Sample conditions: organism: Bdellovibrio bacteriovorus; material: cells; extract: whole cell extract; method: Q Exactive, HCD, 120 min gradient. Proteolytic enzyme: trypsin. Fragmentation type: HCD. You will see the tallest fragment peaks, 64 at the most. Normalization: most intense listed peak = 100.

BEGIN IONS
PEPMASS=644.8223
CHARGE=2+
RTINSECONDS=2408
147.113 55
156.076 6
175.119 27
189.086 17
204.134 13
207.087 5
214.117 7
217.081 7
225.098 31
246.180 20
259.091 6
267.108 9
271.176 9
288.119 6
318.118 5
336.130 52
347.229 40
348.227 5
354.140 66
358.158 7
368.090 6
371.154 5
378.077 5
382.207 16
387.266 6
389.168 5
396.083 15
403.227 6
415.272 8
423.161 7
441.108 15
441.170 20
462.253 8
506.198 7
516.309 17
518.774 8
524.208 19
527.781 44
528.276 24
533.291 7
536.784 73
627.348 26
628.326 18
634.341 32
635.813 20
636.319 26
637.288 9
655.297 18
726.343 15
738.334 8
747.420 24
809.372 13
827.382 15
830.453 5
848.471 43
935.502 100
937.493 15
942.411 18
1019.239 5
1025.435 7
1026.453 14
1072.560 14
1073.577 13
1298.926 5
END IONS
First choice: SEHSTITADTVK
Confidence: 0.99
Mods: none
Elemental formula: C53H89N15O22
Monoisotopic mass: 1287.6307 Da
Precursor mass error: -0.5 ppm
Intensity explained: 74%
Bond coverage: 10 of 11
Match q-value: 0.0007
Termini: one end was not made by the enzyme
Explained peaks: [(147.113, "y(1)+ +K"), (246.180, "y(2)+ +V"), (347.229, "y(3)+ +T"), (462.253, "y(4)+ +D"), (533.291, "y(5)+ +A"), (634.341, "y(6)+ +T"), (747.420, "y(7)+ +I"), (848.471, "y(8)+ +T"), (935.502, "y(9)+ +S"), (1072.560, "y(10)+ +H"), (536.784, "y(10)++"), (217.081, "b(2)+ +SE"), (354.140, "b(3)+ +H"), (441.170, "b(4)+ +S"), (655.297, "b(6)+ +TI"), (827.382, "b(8)+ +TA"), (942.411, "b(9)+ +D"), (830.453, "y(8)-H2O+"), (527.781, "y(10)-H2O++"), (528.276, "y(10)-NH3++"), (336.130, "b(3)-H2O+"), (423.161, "b(4)-H2O+"), (524.208, "b(5)-H2O+"), (637.288, "b(6)-H2O+"), (738.334, "b(7)-H2O+"), (809.372, "b(8)-H2O+"), (1025.435, "b(10)-H2O+"), (189.086, "a(2)+"), (635.813, "precursor-H2O++"), (207.087, "int HS-H2O"), (225.098, "int HS"), (267.108, "int EH"), (288.119, "int TAD"), (389.168, "int TADT"), (636.319, "precursor-H2O++ isotope")]